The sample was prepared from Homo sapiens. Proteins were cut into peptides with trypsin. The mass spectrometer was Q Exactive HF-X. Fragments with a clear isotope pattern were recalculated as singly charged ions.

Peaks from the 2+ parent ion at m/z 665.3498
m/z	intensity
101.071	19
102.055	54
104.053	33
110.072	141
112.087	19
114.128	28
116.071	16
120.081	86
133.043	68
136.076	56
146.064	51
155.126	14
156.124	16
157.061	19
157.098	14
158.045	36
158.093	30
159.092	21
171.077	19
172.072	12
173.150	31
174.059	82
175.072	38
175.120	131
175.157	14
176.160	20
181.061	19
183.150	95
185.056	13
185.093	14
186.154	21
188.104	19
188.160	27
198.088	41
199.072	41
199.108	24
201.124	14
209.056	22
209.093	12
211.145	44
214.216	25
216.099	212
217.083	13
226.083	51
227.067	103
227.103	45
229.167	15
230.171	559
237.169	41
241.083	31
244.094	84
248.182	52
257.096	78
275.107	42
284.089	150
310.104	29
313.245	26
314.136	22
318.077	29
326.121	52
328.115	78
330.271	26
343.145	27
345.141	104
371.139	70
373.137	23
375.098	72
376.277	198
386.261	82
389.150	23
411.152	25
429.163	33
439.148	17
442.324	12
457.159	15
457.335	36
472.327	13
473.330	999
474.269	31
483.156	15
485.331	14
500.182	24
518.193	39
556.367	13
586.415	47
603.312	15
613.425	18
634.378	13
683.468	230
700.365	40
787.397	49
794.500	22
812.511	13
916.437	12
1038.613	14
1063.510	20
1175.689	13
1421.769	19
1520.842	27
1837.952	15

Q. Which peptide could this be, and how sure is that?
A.
#1 [Acetyl]-MTNEEPLPK[TMT6plex], probability 0.99

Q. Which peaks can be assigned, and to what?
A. imm. E = 102.06; imm. M = 104.05; a1+ = 146.06; b1+ = 174.06; tag ion = 230.17; b2-H2O+ = 257.10; b2+ = 275.11; internal TNE = 345.14; b3-H2O+ = 371.14; internal NEE = 373.14; y1+ = 376.28; b3+ = 389.15; y2+ = 473.33; b4-H2O+ = 500.18; b4+ = 518.19; y3+ = 586.42; y4+ = 683.47; y5-H2O+ = 794.50; y5+ = 812.51

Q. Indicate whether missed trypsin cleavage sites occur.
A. Missed cleavages: none.

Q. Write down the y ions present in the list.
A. y1, y2, y3, y4 and y5.